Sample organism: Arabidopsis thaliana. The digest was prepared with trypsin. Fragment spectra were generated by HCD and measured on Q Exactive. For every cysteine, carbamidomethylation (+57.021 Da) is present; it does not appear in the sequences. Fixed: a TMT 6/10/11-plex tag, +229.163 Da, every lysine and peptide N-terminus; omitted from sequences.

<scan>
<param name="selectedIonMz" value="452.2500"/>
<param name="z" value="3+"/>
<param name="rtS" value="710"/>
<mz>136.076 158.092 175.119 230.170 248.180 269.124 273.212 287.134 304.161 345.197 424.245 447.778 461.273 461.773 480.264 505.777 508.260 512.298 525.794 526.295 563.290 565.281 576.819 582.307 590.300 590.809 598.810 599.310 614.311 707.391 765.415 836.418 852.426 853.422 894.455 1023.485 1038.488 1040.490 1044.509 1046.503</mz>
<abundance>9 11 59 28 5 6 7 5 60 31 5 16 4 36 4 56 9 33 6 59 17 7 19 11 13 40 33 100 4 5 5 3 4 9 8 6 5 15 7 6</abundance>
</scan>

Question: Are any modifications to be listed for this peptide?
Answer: Modifications to report: none.

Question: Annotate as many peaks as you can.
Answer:
ion	m/z
y1	175.119
y2	304.161
y5²⁺	424.245
y6²⁺	505.777
b1	345.197
b2	508.260
b3	565.281
b4²⁺	461.773
b5²⁺	526.295
y1-NH3	158.092
y2-NH3	287.134
b6-NH3²⁺	582.307
a2	480.264
int(YGKE)	707.391
imm. Y	136.076
intact tag	230.170

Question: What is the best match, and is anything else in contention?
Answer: {"DYGKEER": 0.99}

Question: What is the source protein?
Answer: ATPase 2, plasma membrane-type (AHA2, P19456), residues 865 to 871; the same sequence is also encoded elsewhere (other genes: 6).

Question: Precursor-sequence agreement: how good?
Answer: theoretical_mz=452.2504; error=-0.9 ppm.

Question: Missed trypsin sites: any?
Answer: Count: 1. Location: after K4.

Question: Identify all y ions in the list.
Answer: y1, y2, y5 and y6.